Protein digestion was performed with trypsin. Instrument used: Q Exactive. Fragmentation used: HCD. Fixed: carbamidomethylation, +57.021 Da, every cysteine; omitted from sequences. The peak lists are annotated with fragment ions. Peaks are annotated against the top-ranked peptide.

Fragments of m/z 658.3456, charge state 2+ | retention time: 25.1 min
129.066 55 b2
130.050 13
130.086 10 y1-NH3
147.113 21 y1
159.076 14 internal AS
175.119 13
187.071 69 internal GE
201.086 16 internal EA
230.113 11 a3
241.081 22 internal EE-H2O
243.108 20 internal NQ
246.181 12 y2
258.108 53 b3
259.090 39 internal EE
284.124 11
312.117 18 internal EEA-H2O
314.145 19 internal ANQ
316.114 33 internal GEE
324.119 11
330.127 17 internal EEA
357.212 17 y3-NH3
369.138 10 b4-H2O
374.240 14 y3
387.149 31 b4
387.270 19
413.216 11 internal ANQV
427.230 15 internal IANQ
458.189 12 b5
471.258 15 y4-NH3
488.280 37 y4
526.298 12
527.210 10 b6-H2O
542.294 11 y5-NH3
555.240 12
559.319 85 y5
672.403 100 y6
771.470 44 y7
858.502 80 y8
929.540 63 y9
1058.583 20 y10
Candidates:
* AGEEASVIANQVK - 0.99
Modified residues: none
Formula: C55H94N16O21
Calculated monoisotopic mass: 1314.6779 Da
Error: -1.0 ppm
Cleavages seen: 11 of 12
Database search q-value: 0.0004
Observed mass: 1314.677 Da